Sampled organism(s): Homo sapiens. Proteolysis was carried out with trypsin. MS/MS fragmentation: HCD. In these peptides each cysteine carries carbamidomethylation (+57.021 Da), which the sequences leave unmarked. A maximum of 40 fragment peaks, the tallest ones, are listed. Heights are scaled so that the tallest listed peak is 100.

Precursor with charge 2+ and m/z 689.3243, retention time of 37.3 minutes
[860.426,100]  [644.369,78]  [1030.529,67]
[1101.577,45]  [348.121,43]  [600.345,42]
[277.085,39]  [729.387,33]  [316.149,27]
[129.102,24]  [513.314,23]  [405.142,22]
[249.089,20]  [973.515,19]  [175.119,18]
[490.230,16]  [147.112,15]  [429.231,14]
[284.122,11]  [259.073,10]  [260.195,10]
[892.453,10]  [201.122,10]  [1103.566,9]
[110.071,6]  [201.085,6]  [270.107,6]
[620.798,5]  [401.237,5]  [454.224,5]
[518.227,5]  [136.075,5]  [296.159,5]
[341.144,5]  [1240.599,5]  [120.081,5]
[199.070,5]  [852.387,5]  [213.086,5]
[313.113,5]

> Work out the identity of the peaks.
175.119 (y1 +R), 513.314 (y4 +PLQ), 600.345 (y5 +S), 729.387 (y6 +E), 860.426 (y7 +M), 973.515 (y8 +I), 1030.529 (y9 +G), 1101.577 (y10 +A), 277.085 (b2 +M[Oxidation]E), 348.121 (b3 +A), 405.142 (b4 +G), 518.227 (b5 +I), 213.086 (b2-CH4SO), 259.073 (b2-H2O), 284.122 (b3-CH4SO), 341.144 (b4-CH4SO), 249.089 (a2), 490.230 (a5), 201.085 (int. EA)

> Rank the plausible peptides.
M[Oxidation]EAGIMESPLQR
Chance of being right: 0.99

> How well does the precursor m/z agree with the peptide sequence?
With a calculated m/z of 689.3287, the error comes to -6.4 ppm.

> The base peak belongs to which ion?
Peak m/z 860.426 -> y7: the last 7 residues (MESPLQR), charge 1+.